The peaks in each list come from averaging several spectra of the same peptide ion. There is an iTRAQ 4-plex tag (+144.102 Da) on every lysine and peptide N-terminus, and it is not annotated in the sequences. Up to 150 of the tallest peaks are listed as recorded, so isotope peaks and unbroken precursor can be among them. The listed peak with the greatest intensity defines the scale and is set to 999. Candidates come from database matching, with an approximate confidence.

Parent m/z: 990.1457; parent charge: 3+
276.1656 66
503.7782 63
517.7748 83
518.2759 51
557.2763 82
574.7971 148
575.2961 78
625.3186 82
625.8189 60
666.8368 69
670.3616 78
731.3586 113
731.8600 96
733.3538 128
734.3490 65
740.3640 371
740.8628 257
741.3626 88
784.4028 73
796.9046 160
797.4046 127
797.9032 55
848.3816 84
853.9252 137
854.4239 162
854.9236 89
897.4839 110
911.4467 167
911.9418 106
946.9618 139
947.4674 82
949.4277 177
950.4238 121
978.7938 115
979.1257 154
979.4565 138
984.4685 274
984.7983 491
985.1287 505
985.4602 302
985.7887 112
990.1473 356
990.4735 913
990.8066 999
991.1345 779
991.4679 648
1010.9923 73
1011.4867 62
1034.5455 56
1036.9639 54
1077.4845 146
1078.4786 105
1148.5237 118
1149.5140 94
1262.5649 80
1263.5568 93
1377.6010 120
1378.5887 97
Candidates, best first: {"STSHINLHNTTEINNAQTDTQNNTR": "99%"}
Mods: only the fixed ones | Intensity explained: 80% | Bonds covered: 16 of 24 | Residues whose order the peaks leave open: S1-H4, T11-E12, T20-N23, T24-R25
What each peak is: 990.8066 prec^3 M+2; 990.4735 prec^3 M+1; 991.1345 prec^3 M+3; 985.1287 prec-17^3 M+2; 984.7983 prec-17^3 M+1; 740.3640 b(12)^2; 990.1473 prec^3; 985.4602 prec-17^3 M+3; 984.4685 prec-17^3; 740.8628 b(12)^2 M+1; 949.4277 y(8); 854.4239 b(14)^2 M+1; 796.9046 b(13)^2; 574.7971 b(9)^2; 1077.4845 y(9); 853.9252 b(14)^2; 733.3538 y(6); 797.4046 b(13)^2 M+1; 950.4238 y(8) M+1; 1148.5237 y(10); 731.3586 b(12)-18^2; 897.4839 b(7); 1078.4786 y(9) M+1; 731.8600 b(12)-18^2 M+1; 1149.5140 y(10) M+1; 1263.5568 y(11) M+1; 854.9236 b(14)^2 M+2; 741.3626 b(12)^2 M+2; 848.3816 y(7); 517.7748 b(8)^2; 625.3186 b(10)^2; 557.2763 b(4); 1262.5649 y(11); 575.2961 b(9)^2 M+1; 670.3616 b(5); 784.4028 b(6); 666.8368 b(11)-18^2; 276.1656 y(2); 734.3490 y(6) M+1; 625.8189 b(10)^2 M+1; 1034.5455 b(8); 797.9032 b(13)^2 M+2; 518.2759 b(8)^2 M+1

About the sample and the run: The sample was obtained from Plasmodium falciparum. The method of fragmentation was HCD.